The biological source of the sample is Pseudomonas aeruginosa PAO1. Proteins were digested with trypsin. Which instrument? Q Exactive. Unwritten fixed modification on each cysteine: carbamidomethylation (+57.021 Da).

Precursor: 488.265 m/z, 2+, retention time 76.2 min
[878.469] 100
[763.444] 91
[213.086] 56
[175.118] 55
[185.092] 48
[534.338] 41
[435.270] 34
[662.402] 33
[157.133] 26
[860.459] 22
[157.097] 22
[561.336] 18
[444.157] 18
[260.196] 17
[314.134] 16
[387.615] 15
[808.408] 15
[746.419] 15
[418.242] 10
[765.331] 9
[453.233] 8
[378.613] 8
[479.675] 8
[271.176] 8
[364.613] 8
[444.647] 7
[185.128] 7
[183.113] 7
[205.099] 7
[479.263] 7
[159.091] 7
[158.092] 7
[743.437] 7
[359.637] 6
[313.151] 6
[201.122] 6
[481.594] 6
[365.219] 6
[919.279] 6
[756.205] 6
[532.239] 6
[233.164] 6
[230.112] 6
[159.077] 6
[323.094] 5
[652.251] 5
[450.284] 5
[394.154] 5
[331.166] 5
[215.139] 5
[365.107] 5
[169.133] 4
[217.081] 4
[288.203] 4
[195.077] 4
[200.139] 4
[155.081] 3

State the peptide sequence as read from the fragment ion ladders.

The precursor at m/z 488.265, charge 2+, has a neutral mass of 974.515 Da.

Series: y; read from: C-terminus; start: water plus a proton (19.018):
y1 175.118: +156.100 = R
y2 288.203: +113.085 = L/I
y3 435.270: +147.067 = F
y4 534.338: +99.068 = V
y5 662.402: +128.064 = Q
y6 763.444: +101.042 = T
y7 878.469: +115.025 = D
Beyond the last y ion, up to the whole peptide (MH+): 97.05 = P

b ladder, read from the N-terminal end, beginning with a proton (1.007):
b2 213.086: +212.079 = a gap that may be D + P (this step gives no order)
b3 314.134: +101.048 = T

We match the spectrum to PDTQVFIR, calculated mass 974.519 Da. The masses do not tell L from I, so that choice is not read from the ladders.

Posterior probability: 0.99
Peak annotations: y7 at 878.469, y6 at 763.444, b2 at 213.086, y1 at 175.118, a2 at 185.092, y4 at 534.338, y3 at 435.270, y5 at 662.402, y7-H2O at 860.459, b3 at 314.134, y6-NH3 at 746.419, y3-NH3 at 418.242, y2-NH3 at 271.176, parent-H2O^2+ at 479.263, y1-NH3 at 158.092, int TQ at 230.112, int DT at 217.081, y2 at 288.203, b2-H2O at 195.077